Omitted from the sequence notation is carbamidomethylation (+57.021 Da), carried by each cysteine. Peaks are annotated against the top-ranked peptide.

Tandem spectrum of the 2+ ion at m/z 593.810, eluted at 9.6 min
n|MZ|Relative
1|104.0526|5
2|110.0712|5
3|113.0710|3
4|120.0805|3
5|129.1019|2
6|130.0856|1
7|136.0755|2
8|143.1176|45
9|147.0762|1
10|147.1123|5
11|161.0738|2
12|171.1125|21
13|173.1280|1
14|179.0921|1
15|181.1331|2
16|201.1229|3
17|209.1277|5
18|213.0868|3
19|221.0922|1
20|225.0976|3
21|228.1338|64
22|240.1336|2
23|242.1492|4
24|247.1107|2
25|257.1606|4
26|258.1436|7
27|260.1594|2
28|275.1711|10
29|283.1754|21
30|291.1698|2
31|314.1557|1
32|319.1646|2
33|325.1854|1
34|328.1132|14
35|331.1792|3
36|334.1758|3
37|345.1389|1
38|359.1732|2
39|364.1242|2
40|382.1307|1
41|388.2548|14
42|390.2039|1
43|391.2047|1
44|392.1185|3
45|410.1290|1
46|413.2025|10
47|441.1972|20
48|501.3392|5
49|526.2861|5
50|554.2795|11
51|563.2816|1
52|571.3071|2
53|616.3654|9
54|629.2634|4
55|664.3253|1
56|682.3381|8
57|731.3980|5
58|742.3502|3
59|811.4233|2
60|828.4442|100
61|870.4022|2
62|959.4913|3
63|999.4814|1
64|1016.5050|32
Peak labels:
828.44  y7
228.13  b3
143.12  a2
1016.51  y9
171.11  b2
441.20  internal-PDDI
328.11  internal-PDD
388.25  y3
554.28  internal-PDDII
275.17  y2
616.37  y5
682.34  internal-PDDIIQ
258.14  y2-NH3
104.05  immonium M
731.40  y6
147.11  y1
501.34  y4
257.16  y2-H2O
242.15  internal-IQ
331.18  a4
959.49  y8
213.09  internal-PD
129.10  y1-H2O
811.42  y7-NH3
359.17  b4
130.09  y1-NH3
999.48  y9-NH3
Proposed sequence: AVGMPDDIIQK
Confidence: 0.99
Other candidates: -
Modified residues: none | Elemental formula: C51H87N13O17S | Theoretical neutral mass: 1185.6064 Da | Intensity explained: 79% | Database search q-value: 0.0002 | Precursor neutral mass: 1185.605 Da | Order not shown by the fragments: A1-V2

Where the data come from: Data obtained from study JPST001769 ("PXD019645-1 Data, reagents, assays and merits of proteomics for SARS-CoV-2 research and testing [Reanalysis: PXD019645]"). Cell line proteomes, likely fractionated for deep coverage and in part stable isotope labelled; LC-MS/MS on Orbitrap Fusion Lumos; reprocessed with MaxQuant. Proteolysis: trypsin. Analysis was carried out on Orbitrap Fusion Lumos.